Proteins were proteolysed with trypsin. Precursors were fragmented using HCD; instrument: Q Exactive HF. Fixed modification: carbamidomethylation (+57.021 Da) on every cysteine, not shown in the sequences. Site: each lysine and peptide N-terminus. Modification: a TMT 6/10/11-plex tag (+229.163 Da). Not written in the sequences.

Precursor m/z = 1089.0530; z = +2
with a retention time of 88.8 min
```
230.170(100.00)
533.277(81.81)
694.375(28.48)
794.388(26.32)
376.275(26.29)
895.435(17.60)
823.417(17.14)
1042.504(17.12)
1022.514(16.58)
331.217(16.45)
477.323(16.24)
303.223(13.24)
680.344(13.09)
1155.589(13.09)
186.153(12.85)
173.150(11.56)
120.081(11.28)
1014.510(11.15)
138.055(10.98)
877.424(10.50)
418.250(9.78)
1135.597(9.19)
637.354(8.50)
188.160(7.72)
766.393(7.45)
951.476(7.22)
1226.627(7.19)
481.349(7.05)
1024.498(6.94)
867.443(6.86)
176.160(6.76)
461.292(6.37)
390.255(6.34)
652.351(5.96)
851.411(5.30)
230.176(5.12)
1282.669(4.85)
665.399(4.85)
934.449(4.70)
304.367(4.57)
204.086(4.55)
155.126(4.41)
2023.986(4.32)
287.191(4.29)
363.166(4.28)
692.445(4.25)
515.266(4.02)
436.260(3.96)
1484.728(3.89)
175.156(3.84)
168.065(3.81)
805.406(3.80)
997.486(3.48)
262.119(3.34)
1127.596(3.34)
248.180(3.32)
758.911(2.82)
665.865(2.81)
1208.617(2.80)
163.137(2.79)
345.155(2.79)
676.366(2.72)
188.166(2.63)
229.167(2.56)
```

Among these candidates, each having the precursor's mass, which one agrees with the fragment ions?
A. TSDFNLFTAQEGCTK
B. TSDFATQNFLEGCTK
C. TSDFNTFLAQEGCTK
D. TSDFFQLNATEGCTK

C, namely TSDFNTFLAQEGCTK. The counts of b and y ions that match are 14 for A, 9 for B, 18 for C and 9 for D.

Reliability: secure
Peaks accounted for: 230.170 is whole tag | 533.277 is b(3) | 694.375 is y(4) | 794.388 is b(5) | 376.275 is y(1) | 895.435 is b(6) | 823.417 is y(5) | 1042.504 is b(7) | 1022.514 is y(7) | 331.217 is b(1) | 477.323 is y(2) | 303.223 is a(1) | 680.344 is b(4) | 1155.589 is b(8) | 120.081 is immonium F | 1014.510 is a(7) | 877.424 is b(6)-H2O | 418.250 is b(2) | 1135.597 is y(8) | 637.354 is y(3) | 766.393 is a(5) | 951.476 is y(6) | 1226.627 is b(9) | 1024.498 is b(7)-H2O | 867.443 is a(6) | 390.255 is a(2) | 652.351 is a(4) | 1282.669 is y(9) | 934.449 is y(6)-NH3 | 363.166 is int(FNT) | 515.266 is b(3)-H2O | 805.406 is y(5)-H2O | 262.119 is int(FN) | 1127.596 is a(8) | 1208.617 is b(9)-H2O | 345.155 is int(FNT-H2O) | 676.366 is y(4)-H2O